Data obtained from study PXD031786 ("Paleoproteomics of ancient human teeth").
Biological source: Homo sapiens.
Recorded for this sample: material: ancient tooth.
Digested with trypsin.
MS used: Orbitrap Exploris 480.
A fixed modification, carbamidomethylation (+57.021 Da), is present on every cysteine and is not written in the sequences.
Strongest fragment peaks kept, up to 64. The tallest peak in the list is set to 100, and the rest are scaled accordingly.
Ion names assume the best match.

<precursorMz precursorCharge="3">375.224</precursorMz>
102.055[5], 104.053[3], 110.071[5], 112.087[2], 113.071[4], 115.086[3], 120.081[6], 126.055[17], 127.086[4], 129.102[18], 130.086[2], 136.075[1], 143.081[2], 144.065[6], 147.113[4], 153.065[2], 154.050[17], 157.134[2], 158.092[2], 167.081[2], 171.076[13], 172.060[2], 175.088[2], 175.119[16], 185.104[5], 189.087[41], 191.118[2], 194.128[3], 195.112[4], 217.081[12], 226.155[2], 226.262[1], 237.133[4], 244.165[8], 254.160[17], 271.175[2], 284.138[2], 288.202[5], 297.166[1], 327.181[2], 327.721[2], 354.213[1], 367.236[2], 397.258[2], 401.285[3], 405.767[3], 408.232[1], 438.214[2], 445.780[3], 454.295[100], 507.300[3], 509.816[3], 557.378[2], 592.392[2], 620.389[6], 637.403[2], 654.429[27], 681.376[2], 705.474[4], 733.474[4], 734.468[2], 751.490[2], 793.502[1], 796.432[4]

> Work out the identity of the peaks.
175.119 -> y_1 +R, 288.202 -> y_2 +L, 401.285 -> y_3 +L, 557.378 -> y_5 +GV, 654.429 -> y_6 +P, 327.721 -> y_6++, 405.767 -> y_7++ +R, 454.295 -> y_8++ +P, 217.081 -> b_2 +SE, 158.092 -> y_1-NH3, 271.175 -> y_2-NH3, 637.403 -> y_6-NH3, 793.502 -> y_7-NH3, 397.258 -> y_7-NH3++, 445.780 -> y_8-NH3++, 509.816 -> y_9-H2O++, 189.087 -> a_2, 254.160 -> internal PR, 367.236 -> internal PGVL, 408.232 -> internal PRPG, 507.300 -> internal PRPGV, 620.389 -> internal PRPGVL, 102.055 -> immonium E, 112.087 -> immonium R-NH3

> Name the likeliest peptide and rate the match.
SEPRPGVLLR
Confidence: near certain, 99%

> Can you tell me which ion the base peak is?
The peak at m/z 454.295 belongs to y_8++, i.e. the last 8 residues (PRPGVLLR), charge 2+.

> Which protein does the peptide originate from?
Coagulation factor VII (F7, P08709), residues 453 to 462.